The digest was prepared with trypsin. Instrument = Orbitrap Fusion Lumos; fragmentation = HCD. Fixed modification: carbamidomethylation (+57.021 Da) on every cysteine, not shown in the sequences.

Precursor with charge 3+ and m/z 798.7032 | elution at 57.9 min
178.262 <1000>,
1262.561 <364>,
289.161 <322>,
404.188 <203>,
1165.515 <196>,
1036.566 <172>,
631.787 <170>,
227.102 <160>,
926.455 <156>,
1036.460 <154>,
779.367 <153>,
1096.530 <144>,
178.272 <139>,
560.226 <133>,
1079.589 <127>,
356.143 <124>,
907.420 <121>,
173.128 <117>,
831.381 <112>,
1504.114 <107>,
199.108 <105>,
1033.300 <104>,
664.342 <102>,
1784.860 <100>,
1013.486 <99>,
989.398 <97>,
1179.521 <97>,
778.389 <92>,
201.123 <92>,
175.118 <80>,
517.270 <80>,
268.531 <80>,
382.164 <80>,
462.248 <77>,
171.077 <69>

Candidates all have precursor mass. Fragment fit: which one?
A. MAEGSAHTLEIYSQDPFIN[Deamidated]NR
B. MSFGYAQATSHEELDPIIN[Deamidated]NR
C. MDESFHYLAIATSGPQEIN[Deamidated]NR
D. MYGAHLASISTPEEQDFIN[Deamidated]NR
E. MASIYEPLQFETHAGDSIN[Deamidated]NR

D, i.e. MYGAHLASISTPEEQDFIN[Deamidated]NR.

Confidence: very likely, 95%
Fragment annotation: 1262.561 is y10, 289.161 is y2, 404.188 is y3, 1165.515 is y9, 631.787 is y10(2+), 227.102 is internal PE, 926.455 is b9-18, 1036.460 is y8, 779.367 is y6, 560.226 is b5, 356.143 is internal PEE, 907.420 is y7, 173.128 is internal SI-28, 831.381 is b8, 199.108 is internal TP, 664.342 is y5, 1013.486 is b10-18, 201.123 is internal SI, 175.118 is y1, 517.270 is y4